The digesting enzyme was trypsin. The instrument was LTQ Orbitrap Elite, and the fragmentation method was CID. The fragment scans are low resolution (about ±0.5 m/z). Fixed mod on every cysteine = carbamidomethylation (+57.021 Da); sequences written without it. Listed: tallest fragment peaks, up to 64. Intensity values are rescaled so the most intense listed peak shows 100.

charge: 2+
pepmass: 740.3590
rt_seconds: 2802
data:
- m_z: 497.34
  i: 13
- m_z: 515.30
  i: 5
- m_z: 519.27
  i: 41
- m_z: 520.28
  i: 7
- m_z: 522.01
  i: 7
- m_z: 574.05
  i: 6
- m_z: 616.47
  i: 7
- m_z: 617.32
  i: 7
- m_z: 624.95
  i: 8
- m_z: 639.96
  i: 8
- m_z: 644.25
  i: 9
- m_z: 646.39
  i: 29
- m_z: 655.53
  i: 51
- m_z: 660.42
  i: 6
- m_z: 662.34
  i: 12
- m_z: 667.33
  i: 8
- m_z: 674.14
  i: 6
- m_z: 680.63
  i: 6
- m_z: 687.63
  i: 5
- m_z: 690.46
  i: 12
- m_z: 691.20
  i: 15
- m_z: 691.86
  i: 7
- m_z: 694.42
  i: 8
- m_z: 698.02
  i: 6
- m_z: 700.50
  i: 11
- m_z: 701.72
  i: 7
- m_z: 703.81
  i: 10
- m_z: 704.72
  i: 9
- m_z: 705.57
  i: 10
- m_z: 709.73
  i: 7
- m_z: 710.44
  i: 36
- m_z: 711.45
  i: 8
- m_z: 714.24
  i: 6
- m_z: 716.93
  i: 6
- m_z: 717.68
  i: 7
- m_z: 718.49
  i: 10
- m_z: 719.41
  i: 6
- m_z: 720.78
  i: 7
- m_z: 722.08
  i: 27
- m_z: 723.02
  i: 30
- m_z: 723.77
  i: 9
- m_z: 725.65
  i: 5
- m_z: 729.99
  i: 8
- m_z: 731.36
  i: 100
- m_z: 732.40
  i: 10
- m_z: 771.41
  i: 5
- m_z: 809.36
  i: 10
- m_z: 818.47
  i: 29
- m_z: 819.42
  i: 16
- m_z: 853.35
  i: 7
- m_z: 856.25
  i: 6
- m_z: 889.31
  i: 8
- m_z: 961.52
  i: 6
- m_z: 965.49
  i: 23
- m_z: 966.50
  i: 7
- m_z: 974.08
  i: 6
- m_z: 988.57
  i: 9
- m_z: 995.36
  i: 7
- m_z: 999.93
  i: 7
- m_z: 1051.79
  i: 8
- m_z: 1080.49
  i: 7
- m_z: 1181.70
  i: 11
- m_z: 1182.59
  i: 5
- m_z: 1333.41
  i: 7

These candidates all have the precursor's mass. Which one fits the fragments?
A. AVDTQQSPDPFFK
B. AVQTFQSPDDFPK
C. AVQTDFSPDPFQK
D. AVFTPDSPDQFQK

The peptide is AVQTDFSPDPFQK (C). b and y ions that find a matching peak: 6 for A, 7 for B, 12 for C and 4 for D.

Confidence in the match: 99%
Identified fragments: 497.34 b5-H2O | 515.30 b5 | 519.27 y4 | 520.28 y4 iso1 | 617.32 y5-NH3 | 644.25 b6-H2O | 646.39 y11-H2O(2+) | 655.53 y11(2+) | 662.34 b6 | 818.47 y7 | 819.42 y7 iso1 | 961.52 b9 | 965.49 y8 | 966.50 y8 iso1 | 1080.49 y9 | 1181.70 y10 | 1182.59 y10 iso1